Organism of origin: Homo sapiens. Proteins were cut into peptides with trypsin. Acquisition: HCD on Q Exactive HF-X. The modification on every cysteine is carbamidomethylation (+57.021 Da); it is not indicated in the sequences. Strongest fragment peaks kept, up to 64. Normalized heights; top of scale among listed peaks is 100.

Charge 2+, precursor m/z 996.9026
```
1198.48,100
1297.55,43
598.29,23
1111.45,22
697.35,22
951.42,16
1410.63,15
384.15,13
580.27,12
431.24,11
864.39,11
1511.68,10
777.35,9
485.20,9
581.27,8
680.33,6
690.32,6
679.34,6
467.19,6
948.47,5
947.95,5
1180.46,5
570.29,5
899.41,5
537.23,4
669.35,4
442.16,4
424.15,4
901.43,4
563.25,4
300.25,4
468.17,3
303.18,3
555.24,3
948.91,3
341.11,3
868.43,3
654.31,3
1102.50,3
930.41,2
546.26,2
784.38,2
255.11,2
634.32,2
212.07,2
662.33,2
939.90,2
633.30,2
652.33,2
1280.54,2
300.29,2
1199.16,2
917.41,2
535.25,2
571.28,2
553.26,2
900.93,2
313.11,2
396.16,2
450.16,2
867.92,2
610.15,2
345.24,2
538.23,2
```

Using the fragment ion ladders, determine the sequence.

Neutral mass 1991.791 Da (precursor m/z 996.9026, 2+).

Start at 19.018 (water plus a proton) and follow the y series from the C-terminus:
y2 303.18: +284.16 = a mass that would fit Q + R
y3 431.24: +128.06 = Q
y4 546.26: +115.02 = D
y5 633.30: +87.04 = S
y6 690.32: +57.02 = G
y7 777.35: +87.03 = S
y8 864.39: +87.04 = S
y9 951.42: +87.03 = S
y10 1111.45: +160.03 = C(+57.02)
y11 1198.48: +87.03 = S
y12 1297.55: +99.07 = V
y13 1410.63: +113.08 = L/I
y14 1511.68: +101.05 = T
Remaining mass between the last y ion and MH+: 481.12 = a stretch that the mass alone does not identify

Putting the steps together: <481.12>TLVSCSSSGSDQ<284.16>. This is not a full sequence. Leu and Ile weigh the same, so both are written L.

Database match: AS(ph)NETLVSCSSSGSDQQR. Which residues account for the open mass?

481.12: AS(ph)NE, 481.121 by calculation
284.16: QR, 284.160 by calculation
The peptide's calculated mass is 1991.789 Da.

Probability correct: 99%
Labelled peaks: 255.11 b3-H3PO4+; 303.18 y2+; 384.15 b4-H3PO4+; 431.24 y3+; 485.20 b5-H3PO4+; 546.26 y4+; 598.29 b6-H3PO4+; 633.30 y5+; 690.32 y6+; 697.35 b7-H3PO4+; 777.35 y7+; 784.38 b8-H3PO4+; 864.39 y8+; 951.42 y9+; 1111.45 y10+; 1180.46 y11-H2O+; 1198.48 y11+; 1297.55 y12+; 1410.63 y13+; 1511.68 y14+